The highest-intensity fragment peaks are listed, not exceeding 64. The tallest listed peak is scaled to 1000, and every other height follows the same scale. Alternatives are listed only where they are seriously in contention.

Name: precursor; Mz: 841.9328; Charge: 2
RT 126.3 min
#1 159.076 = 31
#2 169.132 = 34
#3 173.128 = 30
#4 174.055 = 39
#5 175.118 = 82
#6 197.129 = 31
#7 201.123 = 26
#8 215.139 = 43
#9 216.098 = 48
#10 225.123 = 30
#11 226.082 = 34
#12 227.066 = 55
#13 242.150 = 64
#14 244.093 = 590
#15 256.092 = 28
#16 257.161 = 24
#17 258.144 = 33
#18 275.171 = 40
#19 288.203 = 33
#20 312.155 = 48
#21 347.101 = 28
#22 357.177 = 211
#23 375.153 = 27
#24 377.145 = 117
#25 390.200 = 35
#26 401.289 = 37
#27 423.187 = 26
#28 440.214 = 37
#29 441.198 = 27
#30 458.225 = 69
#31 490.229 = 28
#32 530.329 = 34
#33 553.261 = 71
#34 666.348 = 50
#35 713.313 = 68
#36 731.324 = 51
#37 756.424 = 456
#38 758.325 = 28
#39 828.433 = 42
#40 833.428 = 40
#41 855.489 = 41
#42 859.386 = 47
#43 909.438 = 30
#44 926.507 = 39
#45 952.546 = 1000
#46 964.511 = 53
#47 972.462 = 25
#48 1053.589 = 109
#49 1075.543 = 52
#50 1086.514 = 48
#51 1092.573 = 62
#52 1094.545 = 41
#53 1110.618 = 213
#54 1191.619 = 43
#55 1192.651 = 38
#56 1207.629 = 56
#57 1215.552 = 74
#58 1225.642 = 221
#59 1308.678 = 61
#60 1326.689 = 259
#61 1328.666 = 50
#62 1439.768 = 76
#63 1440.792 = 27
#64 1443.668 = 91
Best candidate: DQLTDGTPVPEEILR
ID confidence: 99%
Formula: C72H119N19O27; Mass error: -0.7 ppm; Intensity explained: 75%; Bonds covered: 12 of 14; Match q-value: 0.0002; Source protein: DNA-directed RNA polymerase subunit beta' (rpoC, O67763); Position in protein: 1393-1407; Cleavage: one end was not made by the enzyme
Identified fragments: 952.546 y8, 244.093 b2, 756.424 y6, 1326.689 y12, 1225.642 y11, 1110.618 y10, 357.177 b3, 1053.589 y9, 175.118 y1, 1439.768 y13, 458.225 b4, 713.313 b7-H2O, 242.150 internal QL, 1308.678 y12-H2O, 1207.629 y11-H2O, 227.066 b2-NH3, 731.324 b7, 216.098 a2, 215.139 internal LT, 855.489 y7, 833.428 prec-NH3++, 401.289 y3, 440.214 b4-H2O, 226.082 b2-H2O, 169.132 internal PV-CO, 530.329 y4, 288.203 y2, 197.129 internal PV, 159.076 internal GT, 909.438 b9-H2O, 441.198 b4-NH3, 375.153 internal TDGT

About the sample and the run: The biological source of the sample is Aquifex aeolicus. The sample: strain: VF5; material: cells; medium: SME mineral medium with thiosulfate under H2/CO2; time: late exponential phase; extract: total protein extract (5% SDS), S-Trap digestion. Protease: trypsin. Instrument and fragmentation method: Q Exactive, HCD.